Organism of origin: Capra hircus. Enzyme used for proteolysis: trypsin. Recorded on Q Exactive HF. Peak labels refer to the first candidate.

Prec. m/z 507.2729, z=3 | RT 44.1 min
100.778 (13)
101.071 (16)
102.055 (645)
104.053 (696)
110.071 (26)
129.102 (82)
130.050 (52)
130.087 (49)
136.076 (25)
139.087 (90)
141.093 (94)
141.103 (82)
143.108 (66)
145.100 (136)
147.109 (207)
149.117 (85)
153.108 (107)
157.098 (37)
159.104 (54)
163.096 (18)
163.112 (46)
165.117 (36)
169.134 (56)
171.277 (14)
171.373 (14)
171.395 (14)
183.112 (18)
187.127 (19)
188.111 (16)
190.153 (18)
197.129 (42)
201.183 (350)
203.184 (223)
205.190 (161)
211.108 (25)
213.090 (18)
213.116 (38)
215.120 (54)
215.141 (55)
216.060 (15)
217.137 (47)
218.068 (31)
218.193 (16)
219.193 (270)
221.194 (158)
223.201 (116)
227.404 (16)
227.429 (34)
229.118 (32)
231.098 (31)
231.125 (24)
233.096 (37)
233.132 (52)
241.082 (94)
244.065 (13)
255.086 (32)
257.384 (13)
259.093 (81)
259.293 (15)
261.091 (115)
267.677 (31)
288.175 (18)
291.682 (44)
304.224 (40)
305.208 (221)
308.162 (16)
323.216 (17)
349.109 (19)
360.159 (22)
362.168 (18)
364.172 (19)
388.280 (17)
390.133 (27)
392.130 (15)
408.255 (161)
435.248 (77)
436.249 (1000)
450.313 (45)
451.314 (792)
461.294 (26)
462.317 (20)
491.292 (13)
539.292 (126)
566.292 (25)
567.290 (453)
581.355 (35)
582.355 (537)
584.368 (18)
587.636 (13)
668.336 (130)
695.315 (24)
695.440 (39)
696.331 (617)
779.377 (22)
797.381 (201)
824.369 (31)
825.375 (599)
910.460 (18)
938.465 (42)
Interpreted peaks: immonium E 102.06, immonium M 104.05, internal EE-CO 231.10, internal ME-CO 233.10, internal EE-H2O 241.08, internal EE 259.09, internal ME 261.09, y2++ 291.68, cleaved tag 305.21, internal MEE 390.13, a1 408.26, b1 436.25, y1 451.31, a2 539.29, b2 567.29, y2 582.36, a3 668.34, y3 695.44, b3 696.33, a4 797.38, b4 825.38, a5 910.46, b5 938.47
Best candidate: [iTRAQ8plex]-MMEEIMK[iTRAQ8plex] - fairly confident, 95%
Modified residues: an iTRAQ 8-plex tag on the N-terminus and an iTRAQ 8-plex tag on K7
Calculated monoisotopic mass: 1518.8070 Da
Share of listed intensity explained: 63%
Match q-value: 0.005
Observed mass: 1518.797 Da
Order not fixed by the main ion series: none